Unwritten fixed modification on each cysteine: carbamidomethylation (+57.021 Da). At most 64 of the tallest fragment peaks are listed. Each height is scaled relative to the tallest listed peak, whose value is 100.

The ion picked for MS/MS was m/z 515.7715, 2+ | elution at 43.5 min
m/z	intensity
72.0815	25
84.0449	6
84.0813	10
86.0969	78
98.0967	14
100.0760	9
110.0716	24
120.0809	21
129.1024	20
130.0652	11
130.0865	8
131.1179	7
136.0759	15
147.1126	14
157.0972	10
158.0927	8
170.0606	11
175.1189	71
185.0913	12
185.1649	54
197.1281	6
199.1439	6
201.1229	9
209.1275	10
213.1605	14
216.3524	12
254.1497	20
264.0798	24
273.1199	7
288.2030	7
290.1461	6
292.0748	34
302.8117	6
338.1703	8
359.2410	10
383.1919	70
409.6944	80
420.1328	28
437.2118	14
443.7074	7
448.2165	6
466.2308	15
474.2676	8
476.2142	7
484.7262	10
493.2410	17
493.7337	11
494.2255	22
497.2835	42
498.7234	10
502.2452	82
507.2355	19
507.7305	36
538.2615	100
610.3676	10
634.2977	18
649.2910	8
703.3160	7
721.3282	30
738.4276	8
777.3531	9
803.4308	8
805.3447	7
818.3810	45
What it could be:
* VLPSCDLAR (99%)
Modified residues: only the fixed ones
Molecular formula: C43H75N13O14S
Share of listed intensity explained: 33%
Cleavages seen: 6 of 8
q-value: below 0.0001
Ion assignments:
72.08  Imm-V
86.10  Imm-L/I
158.09  y1-17
175.12  y1
185.16  a2
213.16  b2
359.24  y3
409.69  y7(2+)
474.27  y4
634.30  y5
703.32  y6-18
721.33  y6
818.38  y7

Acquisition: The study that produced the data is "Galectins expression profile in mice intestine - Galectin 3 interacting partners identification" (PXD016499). The sample was prepared from Mus musculus. Conditions of this sample: strain: C57BL/6; material: jejunum enterocytes. The peptides come from proteins digested with trypsin. The fragmentation method was HCD.